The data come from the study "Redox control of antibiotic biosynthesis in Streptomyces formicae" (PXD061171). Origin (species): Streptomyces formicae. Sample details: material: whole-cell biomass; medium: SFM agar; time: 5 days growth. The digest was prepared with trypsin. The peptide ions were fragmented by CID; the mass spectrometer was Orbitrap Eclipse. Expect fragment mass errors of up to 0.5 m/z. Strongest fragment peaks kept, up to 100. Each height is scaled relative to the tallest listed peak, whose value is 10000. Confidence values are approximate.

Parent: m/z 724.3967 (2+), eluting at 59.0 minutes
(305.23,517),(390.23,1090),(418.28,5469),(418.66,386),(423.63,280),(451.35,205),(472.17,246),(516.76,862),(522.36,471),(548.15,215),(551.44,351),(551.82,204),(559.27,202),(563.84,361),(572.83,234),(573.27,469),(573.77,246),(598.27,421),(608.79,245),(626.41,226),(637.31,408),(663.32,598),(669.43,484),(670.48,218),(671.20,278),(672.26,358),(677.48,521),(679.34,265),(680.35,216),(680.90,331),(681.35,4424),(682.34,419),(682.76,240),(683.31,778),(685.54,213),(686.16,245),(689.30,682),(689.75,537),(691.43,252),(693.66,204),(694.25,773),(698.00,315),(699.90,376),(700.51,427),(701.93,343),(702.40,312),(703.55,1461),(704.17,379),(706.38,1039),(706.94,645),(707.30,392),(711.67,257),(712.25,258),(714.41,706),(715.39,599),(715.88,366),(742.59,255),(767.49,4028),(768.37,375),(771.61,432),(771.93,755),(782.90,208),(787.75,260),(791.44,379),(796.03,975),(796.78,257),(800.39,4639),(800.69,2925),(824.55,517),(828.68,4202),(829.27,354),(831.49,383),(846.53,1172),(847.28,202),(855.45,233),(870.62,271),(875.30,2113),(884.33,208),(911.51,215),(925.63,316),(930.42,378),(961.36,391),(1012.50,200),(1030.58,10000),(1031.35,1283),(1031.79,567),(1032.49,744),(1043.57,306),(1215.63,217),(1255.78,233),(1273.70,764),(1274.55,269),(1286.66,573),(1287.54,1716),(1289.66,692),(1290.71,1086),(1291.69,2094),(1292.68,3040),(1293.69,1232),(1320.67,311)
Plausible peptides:
1. (+304.21)-LPHDYLTER (confidence 0.98)
Molecular formula: C59[13C]7H103N15[15N]2O19 | Intensity explained: 33% | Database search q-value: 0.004 | Measured neutral mass: 1446.779 Da
Explained peaks:
1030.58 y(8)
418.28 b(1)
681.35 y(5)
767.49 b(4)
390.23 a(1)
1273.70 b(8)
663.32 y(5)-H2O
682.34 y(5) isotope
930.42 b(5)
768.37 b(4) isotope
1043.57 b(6)
1274.55 b(8) isotope
1012.50 y(8)-H2O